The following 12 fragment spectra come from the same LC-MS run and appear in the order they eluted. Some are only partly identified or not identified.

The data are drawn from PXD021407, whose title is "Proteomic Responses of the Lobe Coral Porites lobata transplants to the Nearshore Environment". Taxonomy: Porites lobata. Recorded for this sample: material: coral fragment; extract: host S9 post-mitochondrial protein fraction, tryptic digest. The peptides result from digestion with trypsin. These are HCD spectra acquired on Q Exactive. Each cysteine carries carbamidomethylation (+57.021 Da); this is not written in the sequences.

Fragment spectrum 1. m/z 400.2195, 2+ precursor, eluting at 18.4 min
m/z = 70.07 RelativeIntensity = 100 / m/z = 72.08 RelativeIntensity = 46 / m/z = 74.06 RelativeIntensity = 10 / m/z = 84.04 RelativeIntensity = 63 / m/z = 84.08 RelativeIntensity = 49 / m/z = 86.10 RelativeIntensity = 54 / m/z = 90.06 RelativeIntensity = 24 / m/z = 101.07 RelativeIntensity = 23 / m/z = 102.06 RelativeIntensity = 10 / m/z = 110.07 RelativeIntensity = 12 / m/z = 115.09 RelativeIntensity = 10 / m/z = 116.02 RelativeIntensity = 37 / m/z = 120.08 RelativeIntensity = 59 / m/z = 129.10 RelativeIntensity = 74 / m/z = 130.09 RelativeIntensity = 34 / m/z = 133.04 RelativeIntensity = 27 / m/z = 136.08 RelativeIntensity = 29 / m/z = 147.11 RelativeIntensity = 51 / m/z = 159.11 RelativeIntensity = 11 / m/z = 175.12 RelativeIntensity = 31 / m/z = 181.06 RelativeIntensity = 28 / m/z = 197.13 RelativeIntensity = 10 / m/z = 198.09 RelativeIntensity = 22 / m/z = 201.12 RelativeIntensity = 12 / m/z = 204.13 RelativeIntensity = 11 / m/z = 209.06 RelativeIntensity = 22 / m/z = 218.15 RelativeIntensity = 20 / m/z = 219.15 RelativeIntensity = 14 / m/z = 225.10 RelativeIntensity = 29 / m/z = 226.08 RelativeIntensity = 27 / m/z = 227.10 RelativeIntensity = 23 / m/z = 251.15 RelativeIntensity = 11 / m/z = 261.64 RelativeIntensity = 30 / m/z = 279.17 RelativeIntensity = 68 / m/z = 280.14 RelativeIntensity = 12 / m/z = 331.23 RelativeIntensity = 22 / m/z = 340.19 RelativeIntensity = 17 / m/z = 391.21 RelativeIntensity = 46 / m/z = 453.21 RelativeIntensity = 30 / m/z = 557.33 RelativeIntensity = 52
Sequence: QNPELAK (0.70); or other (0.30)
Identified fragments:
ion	m/z
immonium P	70.07
immonium E-H2O	84.04
immonium K-NH3	84.08
immonium L/I	86.10
a1+	101.07
immonium E	102.06
y1-H2O+	129.10
y1-NH3+	130.09
y1+	147.11
y2-NH3+	201.12
y2+	218.15
b2-H2O+	225.10
b2-NH3+	226.08
int(PE)	227.10
y5++	279.17
y3+	331.23
int(PEL)	340.19
prec-H2O++	391.21
y5+	557.33

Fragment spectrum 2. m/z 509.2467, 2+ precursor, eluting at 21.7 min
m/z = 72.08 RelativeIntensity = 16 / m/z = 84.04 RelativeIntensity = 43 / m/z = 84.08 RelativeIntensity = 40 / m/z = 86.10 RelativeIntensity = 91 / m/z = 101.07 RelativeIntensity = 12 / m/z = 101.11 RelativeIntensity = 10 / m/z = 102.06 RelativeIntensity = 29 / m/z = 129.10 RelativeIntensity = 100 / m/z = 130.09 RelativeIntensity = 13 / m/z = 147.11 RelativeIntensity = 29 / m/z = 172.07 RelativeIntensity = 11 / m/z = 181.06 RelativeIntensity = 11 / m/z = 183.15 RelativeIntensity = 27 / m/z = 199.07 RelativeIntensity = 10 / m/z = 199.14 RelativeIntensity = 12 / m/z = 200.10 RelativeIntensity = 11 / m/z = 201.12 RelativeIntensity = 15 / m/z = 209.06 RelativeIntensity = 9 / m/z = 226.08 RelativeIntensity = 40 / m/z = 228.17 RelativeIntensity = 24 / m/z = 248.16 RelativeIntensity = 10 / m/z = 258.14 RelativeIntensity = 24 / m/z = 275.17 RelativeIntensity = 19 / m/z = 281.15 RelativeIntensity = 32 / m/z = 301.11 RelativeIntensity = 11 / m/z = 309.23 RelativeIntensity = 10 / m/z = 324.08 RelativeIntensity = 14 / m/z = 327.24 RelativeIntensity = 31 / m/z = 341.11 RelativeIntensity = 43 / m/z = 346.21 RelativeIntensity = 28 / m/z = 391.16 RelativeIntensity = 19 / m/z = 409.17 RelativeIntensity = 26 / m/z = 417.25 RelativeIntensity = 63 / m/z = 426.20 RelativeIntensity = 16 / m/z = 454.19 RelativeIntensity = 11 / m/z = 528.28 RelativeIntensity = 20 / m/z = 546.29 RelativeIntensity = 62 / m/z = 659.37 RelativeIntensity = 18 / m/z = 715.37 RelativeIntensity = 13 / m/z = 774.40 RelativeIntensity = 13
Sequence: ENDIEELR (0.90)
Molecular formula: C41H68N12O18
Precursor error: +1.4 ppm
Matched intensity: 42%
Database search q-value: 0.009
Organism: Porites lobata
Stretches of unproven order: E1-N2, E6-R8
Identified fragments:
ion	m/z
immonium E-H2O	84.04
immonium L/I	86.10
a1+	102.06
b2-H2O+	226.08
b3-H2O+	341.11
y3+	417.25
b4-H2O+	454.19
y4-H2O+	528.28
y4+	546.29
y5+	659.37
y6+	774.40

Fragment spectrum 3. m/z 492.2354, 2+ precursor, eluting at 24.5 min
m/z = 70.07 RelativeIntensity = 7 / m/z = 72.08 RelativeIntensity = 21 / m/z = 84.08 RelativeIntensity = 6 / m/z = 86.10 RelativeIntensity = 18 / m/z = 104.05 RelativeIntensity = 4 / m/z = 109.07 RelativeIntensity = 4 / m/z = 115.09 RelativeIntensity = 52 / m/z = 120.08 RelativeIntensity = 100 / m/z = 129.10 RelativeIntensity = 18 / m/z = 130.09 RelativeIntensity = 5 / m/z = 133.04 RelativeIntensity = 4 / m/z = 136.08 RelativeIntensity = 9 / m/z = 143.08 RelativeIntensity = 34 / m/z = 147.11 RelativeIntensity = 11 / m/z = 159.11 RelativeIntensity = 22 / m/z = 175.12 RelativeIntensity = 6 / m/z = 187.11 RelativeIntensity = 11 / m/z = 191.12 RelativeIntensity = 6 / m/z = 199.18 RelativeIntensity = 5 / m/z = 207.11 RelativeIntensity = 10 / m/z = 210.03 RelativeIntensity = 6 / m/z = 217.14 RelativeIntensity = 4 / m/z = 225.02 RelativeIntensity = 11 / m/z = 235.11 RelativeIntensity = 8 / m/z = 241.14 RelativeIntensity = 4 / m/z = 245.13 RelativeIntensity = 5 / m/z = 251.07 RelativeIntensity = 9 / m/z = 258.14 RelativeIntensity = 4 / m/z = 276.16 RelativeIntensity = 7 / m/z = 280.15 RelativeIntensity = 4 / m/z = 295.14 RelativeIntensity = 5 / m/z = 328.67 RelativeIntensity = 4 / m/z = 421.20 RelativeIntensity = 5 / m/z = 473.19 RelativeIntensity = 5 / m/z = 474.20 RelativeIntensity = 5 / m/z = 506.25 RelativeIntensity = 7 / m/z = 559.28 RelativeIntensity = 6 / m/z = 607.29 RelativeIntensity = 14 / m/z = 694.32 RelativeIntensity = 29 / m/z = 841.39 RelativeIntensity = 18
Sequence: AAFSTTEEK (0.90)
Molecular formula: C42H66N10O17
Precursor error: -4.6 ppm
Matched intensity: 65%
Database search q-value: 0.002
Organism: Porites lobata
Stretches of unproven order: T6-E7
Identified fragments:
ion	m/z
immonium K-NH3	84.08
a2+	115.09
immonium F	120.08
y1-H2O+	129.10
y1-NH3+	130.09
b2+	143.08
y1+	147.11
int(FS-CO)	207.11
int(FS)	235.11
y2-H2O+	258.14
y2+	276.16
y5-H2O++	295.14
y7++	421.20
y4+	506.25
y5+	607.29
y6+	694.32
y7+	841.39

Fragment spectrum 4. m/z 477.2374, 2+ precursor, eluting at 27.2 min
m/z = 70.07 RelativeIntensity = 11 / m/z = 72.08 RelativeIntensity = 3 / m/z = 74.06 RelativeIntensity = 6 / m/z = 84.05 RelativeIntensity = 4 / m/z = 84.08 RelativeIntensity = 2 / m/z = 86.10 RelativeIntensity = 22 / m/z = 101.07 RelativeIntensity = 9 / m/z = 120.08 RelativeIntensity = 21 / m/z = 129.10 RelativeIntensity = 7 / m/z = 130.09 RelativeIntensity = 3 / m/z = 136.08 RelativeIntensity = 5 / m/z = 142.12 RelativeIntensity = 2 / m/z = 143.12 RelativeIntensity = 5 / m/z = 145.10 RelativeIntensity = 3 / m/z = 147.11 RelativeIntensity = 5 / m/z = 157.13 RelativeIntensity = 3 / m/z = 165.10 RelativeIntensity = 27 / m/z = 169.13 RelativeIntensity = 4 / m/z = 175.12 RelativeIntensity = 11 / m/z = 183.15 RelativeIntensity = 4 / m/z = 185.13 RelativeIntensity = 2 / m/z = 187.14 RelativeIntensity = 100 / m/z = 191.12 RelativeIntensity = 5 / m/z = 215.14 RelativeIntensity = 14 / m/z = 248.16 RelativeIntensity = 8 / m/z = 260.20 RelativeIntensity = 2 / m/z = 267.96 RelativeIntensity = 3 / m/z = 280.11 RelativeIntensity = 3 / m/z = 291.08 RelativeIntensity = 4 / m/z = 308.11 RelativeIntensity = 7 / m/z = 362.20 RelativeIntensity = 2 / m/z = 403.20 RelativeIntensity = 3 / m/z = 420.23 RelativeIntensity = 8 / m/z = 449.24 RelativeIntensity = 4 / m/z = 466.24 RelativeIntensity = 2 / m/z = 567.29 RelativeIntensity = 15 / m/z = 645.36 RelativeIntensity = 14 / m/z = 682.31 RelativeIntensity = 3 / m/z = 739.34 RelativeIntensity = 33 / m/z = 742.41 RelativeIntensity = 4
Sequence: TLGDTYQR (0.85); or other (0.15)
Molecular formula: C40H64N12O15
Precursor error: -1.2 ppm
Matched intensity: 57%
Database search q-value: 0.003
Stretches of unproven order: T1-L2, Y6-Q7
Identified fragments:
ion	m/z
a1+	74.06
immonium Q-NH3	84.05
immonium L/I	86.10
immonium Q	101.07
immonium Y	136.08
y1+	175.12
a2+	187.14
b2+	215.14
y3+	466.24
y4+	567.29
y5+	682.31
y6+	739.34

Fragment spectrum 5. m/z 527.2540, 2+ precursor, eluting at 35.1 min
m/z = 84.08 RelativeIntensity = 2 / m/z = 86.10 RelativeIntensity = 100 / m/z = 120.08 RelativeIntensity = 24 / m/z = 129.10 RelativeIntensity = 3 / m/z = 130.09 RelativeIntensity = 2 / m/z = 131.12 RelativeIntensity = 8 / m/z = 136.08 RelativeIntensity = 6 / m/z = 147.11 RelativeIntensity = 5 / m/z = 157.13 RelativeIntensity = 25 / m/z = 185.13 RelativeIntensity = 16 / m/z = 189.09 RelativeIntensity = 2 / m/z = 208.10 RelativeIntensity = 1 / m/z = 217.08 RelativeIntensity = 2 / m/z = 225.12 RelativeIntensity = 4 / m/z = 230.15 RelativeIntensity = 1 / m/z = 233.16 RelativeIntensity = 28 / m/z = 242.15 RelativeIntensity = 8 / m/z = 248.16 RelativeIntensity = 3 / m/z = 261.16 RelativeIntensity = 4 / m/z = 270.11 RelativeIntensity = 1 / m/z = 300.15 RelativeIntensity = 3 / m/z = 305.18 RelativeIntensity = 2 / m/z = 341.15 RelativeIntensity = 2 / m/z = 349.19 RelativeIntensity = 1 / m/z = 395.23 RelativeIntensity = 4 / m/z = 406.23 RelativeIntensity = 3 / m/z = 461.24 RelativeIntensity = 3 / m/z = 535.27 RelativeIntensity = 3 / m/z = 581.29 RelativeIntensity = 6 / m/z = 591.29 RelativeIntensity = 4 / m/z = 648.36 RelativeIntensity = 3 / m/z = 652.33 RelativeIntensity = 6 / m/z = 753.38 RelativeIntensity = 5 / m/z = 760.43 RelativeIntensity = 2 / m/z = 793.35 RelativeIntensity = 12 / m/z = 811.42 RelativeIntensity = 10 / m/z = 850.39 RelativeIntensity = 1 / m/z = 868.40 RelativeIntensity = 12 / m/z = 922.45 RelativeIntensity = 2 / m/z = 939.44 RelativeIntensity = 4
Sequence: FISDGANAMK (0.35); or other (0.65)
Identified fragments:
ion	m/z
immonium K-NH3	84.08
immonium L/I	86.10
immonium F	120.08
y1-H2O+	129.10
y1-NH3+	130.09
y1+	147.11
a2+	233.16
b2+	261.16
y3+	349.19
y6+	591.29
y8+	793.35

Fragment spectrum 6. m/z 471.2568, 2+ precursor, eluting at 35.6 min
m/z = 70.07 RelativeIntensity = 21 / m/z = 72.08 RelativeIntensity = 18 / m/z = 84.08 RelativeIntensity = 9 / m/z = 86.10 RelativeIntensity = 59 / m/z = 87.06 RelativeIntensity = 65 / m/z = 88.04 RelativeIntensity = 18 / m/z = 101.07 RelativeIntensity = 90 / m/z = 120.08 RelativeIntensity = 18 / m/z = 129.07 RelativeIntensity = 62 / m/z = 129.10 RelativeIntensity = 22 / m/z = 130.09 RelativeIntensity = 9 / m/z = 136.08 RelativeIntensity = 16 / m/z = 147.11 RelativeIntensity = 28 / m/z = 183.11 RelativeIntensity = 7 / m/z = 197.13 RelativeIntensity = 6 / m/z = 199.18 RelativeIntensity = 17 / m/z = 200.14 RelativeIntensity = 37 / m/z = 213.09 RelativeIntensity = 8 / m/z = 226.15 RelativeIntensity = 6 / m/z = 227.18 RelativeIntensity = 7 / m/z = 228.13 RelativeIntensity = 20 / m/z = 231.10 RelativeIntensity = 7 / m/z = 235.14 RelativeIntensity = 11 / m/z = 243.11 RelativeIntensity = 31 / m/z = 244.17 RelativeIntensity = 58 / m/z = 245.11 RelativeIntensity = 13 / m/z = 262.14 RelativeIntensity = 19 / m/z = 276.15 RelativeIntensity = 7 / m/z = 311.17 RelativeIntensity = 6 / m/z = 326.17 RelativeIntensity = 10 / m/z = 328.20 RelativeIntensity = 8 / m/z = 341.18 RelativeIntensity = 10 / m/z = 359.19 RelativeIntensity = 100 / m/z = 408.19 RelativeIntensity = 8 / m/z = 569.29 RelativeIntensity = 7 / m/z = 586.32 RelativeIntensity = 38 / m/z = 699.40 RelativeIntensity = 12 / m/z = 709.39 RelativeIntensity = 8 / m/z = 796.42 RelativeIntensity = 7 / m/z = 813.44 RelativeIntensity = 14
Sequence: GANINLPDK (0.90)
Molecular formula: C40H68N12O14
Precursor error: +1.3 ppm
Matched intensity: 77%
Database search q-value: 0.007
Organism: Porites lobata
Stretches of unproven order: G1-A2, N5-L6
Identified fragments:
ion	m/z
immonium P	70.07
immonium K-NH3	84.08
immonium L/I	86.10
immonium N	87.06
immonium D	88.04
a2+	101.07
b2+	129.07
y1-H2O+	129.10
y1-NH3+	130.09
y1+	147.11
int(NI-CO)	200.14
int(PD)	213.09
int(NI)	228.13
b3+	243.11
y2-NH3+	245.11
y2+	262.14
int(LPD)	326.17
y3-H2O+	341.18
y3+	359.19
y5-NH3+	569.29
y5+	586.32
y6+	699.40
y7-NH3+	796.42
y7+	813.44

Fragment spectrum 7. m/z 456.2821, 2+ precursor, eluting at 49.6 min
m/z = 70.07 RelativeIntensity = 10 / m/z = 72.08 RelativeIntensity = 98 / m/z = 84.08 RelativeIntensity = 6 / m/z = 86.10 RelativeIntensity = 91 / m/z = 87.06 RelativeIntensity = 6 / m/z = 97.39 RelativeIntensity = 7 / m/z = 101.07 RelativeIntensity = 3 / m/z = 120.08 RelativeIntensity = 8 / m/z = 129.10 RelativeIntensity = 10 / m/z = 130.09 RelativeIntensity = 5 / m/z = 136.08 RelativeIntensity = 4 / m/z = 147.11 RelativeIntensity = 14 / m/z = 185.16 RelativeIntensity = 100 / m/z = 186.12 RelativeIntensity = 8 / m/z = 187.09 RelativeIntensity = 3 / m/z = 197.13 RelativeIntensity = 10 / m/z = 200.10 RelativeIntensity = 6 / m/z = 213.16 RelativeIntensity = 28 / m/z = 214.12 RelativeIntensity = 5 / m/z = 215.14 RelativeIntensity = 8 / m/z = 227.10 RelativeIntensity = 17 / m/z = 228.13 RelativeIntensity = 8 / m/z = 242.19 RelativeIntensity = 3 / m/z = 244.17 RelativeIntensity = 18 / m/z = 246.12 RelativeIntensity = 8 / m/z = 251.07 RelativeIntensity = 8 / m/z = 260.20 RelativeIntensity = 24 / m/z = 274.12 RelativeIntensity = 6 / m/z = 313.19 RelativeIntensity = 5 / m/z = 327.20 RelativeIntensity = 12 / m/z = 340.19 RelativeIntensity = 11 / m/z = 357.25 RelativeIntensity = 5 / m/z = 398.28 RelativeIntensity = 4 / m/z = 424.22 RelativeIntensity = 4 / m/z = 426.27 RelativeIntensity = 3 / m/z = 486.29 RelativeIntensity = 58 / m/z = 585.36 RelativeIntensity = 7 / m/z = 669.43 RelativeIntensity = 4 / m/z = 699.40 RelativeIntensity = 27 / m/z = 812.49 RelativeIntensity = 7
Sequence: VLNVPEIK (0.90)
Molecular formula: C42H74N10O12
Precursor error: +1.0 ppm
Matched intensity: 85%
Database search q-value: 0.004
Stretches of unproven order: P5-E6
Identified fragments:
ion	m/z
immonium P	70.07
immonium V	72.08
immonium K-NH3	84.08
immonium L/I	86.10
immonium N	87.06
y1-H2O+	129.10
y1-NH3+	130.09
y1+	147.11
a2+	185.16
int(NV-CO)	186.12
int(VP)	197.13
b2+	213.16
int(NV)	214.12
int(PE)	227.10
int(LN)	228.13
y2-H2O+	242.19
y2+	260.20
b3+	327.20
int(PEI)	340.19
a4+	398.28
b4+	426.27
y4+	486.29
y5+	585.36
y6+	699.40
y7+	812.49

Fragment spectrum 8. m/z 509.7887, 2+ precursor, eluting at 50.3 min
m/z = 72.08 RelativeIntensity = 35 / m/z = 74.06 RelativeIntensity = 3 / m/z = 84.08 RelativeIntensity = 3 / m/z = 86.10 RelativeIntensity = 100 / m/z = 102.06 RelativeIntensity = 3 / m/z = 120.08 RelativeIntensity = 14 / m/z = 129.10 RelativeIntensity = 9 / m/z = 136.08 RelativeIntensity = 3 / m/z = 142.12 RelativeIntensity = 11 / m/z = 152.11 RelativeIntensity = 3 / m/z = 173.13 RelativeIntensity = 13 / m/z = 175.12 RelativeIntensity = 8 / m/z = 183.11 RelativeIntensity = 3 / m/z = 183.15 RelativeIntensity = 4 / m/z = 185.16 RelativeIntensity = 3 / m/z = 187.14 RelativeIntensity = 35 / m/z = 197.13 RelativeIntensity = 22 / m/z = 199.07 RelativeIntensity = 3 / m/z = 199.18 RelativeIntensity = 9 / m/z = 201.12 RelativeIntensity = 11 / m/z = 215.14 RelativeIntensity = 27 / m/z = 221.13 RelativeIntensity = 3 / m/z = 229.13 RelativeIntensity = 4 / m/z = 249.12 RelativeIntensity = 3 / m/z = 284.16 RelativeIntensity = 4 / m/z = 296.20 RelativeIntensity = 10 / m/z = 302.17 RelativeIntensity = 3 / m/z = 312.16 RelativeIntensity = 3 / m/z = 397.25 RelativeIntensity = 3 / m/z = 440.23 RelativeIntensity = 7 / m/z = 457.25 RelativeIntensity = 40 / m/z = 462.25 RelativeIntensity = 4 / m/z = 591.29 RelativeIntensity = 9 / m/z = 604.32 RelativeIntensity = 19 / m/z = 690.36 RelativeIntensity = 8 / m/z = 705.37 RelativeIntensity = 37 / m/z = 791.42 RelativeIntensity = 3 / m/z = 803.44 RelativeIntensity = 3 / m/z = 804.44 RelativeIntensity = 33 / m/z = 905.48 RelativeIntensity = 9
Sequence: ITVTFPGQR (0.98)
Molecular formula: C46H75N13O13
Precursor error: +2.1 ppm
Matched intensity: 84%
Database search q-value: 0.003
Stretches of unproven order: P6-Q8
Identified fragments:
ion	m/z
immonium V	72.08
immonium T	74.06
immonium L/I	86.10
immonium F	120.08
int(TV-CO)	173.13
y1+	175.12
int(TV-H2O)	183.11
a2+	187.14
b2-H2O+	197.13
int(TV)	201.12
b2+	215.14
int(TF-CO)	221.13
y4++	229.13
int(TF)	249.12
int(TVT-H2O)	284.16
b3-H2O+	296.20
int(TVT)	302.17
b4-H2O+	397.25
y4-NH3+	440.23
y4+	457.25
y5+	604.32
y6+	705.37
y7+	804.44
y8+	905.48

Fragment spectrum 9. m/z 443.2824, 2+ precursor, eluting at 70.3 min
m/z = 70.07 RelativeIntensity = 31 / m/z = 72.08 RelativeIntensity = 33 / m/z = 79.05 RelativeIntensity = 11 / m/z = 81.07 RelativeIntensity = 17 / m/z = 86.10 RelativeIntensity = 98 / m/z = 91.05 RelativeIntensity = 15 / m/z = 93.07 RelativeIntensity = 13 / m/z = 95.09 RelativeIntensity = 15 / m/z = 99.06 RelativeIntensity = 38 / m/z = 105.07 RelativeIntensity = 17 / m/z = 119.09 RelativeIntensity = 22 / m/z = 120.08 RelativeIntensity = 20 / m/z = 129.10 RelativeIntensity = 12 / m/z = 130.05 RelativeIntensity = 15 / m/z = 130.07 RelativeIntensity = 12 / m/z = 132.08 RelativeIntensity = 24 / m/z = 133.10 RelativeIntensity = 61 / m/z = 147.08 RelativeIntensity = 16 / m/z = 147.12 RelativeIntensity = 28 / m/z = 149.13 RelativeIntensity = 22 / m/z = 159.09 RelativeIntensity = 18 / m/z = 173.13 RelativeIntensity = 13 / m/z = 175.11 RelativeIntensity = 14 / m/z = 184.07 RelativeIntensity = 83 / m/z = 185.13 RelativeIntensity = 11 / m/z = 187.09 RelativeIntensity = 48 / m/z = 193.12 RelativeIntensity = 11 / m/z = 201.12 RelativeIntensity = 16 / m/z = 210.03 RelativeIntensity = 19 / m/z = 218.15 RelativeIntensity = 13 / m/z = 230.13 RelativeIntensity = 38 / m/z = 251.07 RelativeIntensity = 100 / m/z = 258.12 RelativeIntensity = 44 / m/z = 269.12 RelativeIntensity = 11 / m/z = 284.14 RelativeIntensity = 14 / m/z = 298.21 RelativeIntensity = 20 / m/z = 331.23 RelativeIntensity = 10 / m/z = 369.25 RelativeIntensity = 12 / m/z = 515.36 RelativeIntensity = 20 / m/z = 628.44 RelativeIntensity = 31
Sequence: AWIALLAK (0.70); or other (0.30)
Identified fragments:
ion	m/z
immonium L/I	86.10
y1-H2O+	129.10
immonium W	159.09
y2-NH3+	201.12
y2+	218.15
a2+	230.13
b2+	258.12
int(IAL)	298.21
y3+	331.23
int(ALLA)	369.25
y5+	515.36
y6+	628.44

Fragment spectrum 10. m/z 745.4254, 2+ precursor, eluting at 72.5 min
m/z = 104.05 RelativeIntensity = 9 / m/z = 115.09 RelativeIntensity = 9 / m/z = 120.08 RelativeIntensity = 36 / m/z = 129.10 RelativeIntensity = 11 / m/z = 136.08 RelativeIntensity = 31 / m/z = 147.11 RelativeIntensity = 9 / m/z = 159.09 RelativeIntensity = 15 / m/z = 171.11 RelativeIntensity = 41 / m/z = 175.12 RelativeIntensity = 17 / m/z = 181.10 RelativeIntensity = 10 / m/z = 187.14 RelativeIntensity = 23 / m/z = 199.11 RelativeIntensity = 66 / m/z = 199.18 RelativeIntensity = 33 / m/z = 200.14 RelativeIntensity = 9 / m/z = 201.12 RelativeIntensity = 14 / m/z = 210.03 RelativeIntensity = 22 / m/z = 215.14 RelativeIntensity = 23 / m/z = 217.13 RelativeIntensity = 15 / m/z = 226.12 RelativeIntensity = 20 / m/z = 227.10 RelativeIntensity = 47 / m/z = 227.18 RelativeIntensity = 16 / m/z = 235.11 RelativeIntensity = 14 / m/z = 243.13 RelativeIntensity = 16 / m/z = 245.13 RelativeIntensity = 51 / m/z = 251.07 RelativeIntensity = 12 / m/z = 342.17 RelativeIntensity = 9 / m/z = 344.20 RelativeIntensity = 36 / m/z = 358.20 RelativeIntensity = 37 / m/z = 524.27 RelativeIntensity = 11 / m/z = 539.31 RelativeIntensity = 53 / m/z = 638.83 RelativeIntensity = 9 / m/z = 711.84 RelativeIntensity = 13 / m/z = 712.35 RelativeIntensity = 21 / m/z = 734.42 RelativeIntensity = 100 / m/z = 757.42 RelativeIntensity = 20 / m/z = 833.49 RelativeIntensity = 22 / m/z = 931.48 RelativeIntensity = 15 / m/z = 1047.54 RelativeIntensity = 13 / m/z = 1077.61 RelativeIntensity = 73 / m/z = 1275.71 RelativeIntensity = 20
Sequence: ITPTPFVPYSVLR (0.85); or other (0.15)
Molecular formula: C72H112N16O18
Precursor error: +1.5 ppm
Matched intensity: 43%
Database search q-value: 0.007
Organism: Porites lobata
Stretches of unproven order: I1-T2, P3-T4, P5-F6, P8-L12
Identified fragments:
ion	m/z
immonium F	120.08
immonium Y	136.08
y1+	175.12
a2+	187.14
b2+	215.14
int(PFV)	344.20
y9++	539.31
y6+	734.42
y7+	833.49
y9+	1077.61
y11+	1275.71

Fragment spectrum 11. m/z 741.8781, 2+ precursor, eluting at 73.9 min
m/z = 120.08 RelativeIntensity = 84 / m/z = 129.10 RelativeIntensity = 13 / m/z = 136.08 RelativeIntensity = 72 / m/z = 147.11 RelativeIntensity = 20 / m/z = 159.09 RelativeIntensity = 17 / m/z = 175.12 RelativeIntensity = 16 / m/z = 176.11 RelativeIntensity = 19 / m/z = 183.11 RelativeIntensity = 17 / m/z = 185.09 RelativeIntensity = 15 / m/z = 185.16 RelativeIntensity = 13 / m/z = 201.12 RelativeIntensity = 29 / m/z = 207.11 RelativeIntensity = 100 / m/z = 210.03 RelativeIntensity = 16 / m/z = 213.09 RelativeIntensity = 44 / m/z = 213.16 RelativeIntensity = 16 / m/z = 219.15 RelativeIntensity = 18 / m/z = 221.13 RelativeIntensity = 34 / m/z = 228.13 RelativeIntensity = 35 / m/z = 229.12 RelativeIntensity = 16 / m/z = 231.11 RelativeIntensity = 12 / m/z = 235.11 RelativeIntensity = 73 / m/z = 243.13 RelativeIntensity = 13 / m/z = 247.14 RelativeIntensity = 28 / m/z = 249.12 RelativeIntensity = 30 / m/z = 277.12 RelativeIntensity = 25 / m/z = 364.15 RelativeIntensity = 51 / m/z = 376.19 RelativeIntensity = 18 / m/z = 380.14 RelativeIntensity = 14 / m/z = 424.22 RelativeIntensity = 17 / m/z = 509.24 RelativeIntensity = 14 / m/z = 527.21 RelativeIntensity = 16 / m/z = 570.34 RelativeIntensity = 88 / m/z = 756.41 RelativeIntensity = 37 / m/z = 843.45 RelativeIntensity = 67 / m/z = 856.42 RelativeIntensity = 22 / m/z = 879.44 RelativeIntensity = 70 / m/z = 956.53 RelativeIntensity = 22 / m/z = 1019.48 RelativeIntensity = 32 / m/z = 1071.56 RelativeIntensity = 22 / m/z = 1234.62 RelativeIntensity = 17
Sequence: FTYDLSWPANIR (0.90)
Molecular formula: C70H99N17O19
Precursor error: +7.6 ppm
Matched intensity: 50%
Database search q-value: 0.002
Stretches of unproven order: F1-T2, P8-I11
Identified fragments:
ion	m/z
immonium F	120.08
immonium Y	136.08
immonium W	159.09
y1+	175.12
int(LS-H2O)	183.11
int(LS)	201.12
a2+	221.13
int(NI)	228.13
int(DL)	229.12
b2-H2O+	231.11
b2+	249.12
int(TYD)	380.14
b4+	527.21
y5+	570.34
y6+	756.41
y7+	843.45
y8+	956.53
y9+	1071.56
y10+	1234.62

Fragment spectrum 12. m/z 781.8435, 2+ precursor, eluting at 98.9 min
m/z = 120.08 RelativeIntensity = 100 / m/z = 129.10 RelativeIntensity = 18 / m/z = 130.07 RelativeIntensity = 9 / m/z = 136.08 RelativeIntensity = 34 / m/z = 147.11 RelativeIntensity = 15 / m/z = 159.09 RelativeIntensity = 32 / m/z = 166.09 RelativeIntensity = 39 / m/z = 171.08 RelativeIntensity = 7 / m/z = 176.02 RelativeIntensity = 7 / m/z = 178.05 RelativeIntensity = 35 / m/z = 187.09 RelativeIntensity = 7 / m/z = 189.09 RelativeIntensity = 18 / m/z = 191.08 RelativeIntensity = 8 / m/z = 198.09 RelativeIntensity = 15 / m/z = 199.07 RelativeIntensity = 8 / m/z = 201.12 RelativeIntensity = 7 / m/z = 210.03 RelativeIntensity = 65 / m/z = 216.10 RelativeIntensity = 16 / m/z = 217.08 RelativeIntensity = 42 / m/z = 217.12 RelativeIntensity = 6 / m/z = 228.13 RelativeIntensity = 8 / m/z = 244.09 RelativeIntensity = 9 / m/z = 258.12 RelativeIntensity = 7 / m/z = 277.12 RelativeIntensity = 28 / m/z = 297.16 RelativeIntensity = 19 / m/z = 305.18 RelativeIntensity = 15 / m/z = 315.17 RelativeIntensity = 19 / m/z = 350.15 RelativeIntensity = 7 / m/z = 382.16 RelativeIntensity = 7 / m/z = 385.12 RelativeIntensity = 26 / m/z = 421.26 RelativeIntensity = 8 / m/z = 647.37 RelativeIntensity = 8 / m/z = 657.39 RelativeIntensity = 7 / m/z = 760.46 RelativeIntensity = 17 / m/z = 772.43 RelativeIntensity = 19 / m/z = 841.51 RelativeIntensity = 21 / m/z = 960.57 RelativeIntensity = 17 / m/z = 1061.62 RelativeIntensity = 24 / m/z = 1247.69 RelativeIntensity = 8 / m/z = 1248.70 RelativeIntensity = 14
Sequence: unidentified